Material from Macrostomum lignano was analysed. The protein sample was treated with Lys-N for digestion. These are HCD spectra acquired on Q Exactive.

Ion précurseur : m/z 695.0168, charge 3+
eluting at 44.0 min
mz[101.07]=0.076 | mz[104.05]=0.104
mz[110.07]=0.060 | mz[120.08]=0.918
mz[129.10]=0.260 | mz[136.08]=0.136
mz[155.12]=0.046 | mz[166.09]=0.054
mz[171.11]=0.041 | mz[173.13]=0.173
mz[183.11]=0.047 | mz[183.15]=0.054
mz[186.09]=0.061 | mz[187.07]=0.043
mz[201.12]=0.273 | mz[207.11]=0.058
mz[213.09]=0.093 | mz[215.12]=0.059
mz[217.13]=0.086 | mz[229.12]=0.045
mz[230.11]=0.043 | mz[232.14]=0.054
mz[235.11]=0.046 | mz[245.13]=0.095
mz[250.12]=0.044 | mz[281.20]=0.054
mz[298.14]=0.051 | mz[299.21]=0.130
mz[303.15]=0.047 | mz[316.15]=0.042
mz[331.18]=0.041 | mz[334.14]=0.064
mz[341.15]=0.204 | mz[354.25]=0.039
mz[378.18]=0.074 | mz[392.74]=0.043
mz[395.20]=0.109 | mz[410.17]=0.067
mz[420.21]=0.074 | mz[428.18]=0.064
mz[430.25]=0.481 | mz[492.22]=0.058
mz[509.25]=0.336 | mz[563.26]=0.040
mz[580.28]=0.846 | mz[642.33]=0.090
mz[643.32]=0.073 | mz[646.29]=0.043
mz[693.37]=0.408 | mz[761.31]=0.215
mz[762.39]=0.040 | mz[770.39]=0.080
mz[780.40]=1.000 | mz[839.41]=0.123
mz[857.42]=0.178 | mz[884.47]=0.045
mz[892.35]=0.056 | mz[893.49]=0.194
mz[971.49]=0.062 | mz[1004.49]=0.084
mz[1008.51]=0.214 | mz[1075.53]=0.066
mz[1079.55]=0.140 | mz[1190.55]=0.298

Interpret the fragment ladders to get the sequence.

Precursor record: m/z 695.0168 | charge 3+ | neutral mass 2082.029 Da.

y ions in order from the C-terminus, measured from water plus a proton (19.018):
y2 232.14: +213.12 = maybe G + R, or N + V; order not shown
y3 395.20: +163.06 = Y
y4 509.25: +114.05 = N
y5 580.28: +71.03 = A
y6 693.37: +113.09 = L/I
y7 780.40: +87.03 = S
y8 893.49: +113.09 = L/I
y9 1008.51: +115.02 = D
y10 1079.55: +71.04 = A
Delta mass, final y ion to intact peptide (MH+): 1003.49 = an unread stretch

b ladder as read from the N-terminus, with a proton (1.007) as the base:
b 299.21: +298.20 = an unread stretch
b 430.25: +131.04 = M
b 642.33: +212.08 = maybe D + P; order not shown
b 770.39: +128.06 = Q
b 857.42: +87.03 = S
b 1004.49: +147.07 = F
b 1075.53: +71.04 = A
b 1190.55: +115.02 = D

Together the steps give [298.20]M[212.08]QSFADLSLANY[213.12], with each open stretch written as its mass. L stands for leucine or isoleucine, which have the same mass.

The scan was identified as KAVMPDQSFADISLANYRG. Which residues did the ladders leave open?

298.20 = KAV (calculated 298.200)
212.08 = PD (calculated 212.080)
213.12 = RG (calculated 213.123)
Calculated mass 2082.020 Da; observed 2082.029 Da.

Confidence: 0.99
Explained peaks: y_2 232.14 | y_3 395.20 | y_4 509.25 | y_5 580.28 | y_6 693.37 | y_7 780.40 | y_8 893.49 | y_9 1008.51 | y_10 1079.55 | b_3 299.21 | b_4 430.25 | b_6 642.33 | b_7 770.39 | b_8 857.42 | b_9 1004.49 | b_10 1075.53 | b_11 1190.55 | y_3-NH3 378.18 | y_4-NH3 492.22 | y_5-NH3 563.26 | y_7-H2O 762.39 | b_2-NH3 183.11 | b_3-H2O 281.20 | b_4-NH3^2+ 207.11 | b_8-H2O 839.41 | b_8-H2O^2+ 420.21 | b_12-H2O^2+ 643.32 | AV internal 171.11 | IS-CO internal 173.13 | AN internal 186.09 | AD internal 187.07 | IS internal 201.12 | PD internal 213.09 | DI internal 229.12 | SF internal 235.11 | DIS-H2O internal 298.14 | DIS internal 316.15 | FAD internal 334.14 | PDQ internal 341.15 | PDQS internal 428.18 | PDQSFA internal 646.29 | Q immonium 101.07 | M immonium 104.05 | F immonium 120.08 | Y immonium 136.08